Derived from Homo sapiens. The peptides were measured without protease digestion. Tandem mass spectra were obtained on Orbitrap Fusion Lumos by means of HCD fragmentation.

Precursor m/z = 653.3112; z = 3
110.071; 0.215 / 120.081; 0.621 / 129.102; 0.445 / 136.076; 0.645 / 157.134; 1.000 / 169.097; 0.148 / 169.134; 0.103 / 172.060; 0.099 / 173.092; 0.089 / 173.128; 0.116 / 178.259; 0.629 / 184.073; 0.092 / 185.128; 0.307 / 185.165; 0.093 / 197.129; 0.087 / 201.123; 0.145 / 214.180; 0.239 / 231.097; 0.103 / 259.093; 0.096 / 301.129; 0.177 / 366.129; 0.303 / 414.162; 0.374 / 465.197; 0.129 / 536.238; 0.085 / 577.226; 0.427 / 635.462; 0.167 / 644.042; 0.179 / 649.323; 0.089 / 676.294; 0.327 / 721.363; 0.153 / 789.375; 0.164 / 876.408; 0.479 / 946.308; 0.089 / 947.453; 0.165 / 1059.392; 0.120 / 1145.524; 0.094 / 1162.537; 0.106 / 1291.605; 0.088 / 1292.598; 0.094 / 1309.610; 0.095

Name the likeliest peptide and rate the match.
AISDYVFNTASLVYHEE (secure)

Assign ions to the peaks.
157.134 a2 | 136.076 Imm-Y | 120.081 Imm-F | 876.408 y7 | 577.226 y4 | 414.162 y3 | 676.294 y5 | 185.128 b2 | 366.129 internal SDY | 110.071 Imm-H | 301.129 internal YH | 947.453 y8 | 789.375 y6 | 201.123 internal IS | 465.197 internal SDYV | 173.128 internal IS-CO | 1162.537 y10 | 259.093 y2-H2O | 1309.610 y11 | 1292.598 y11-H2O isotope | 649.323 b6 | 173.092 internal TA | 1291.605 y11-H2O

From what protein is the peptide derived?
Lipopolysaccharide-binding protein (LBP, P18428), residues 280 to 296.

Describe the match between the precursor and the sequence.
The m/z calculates to 653.3108, so the error is +0.6 ppm.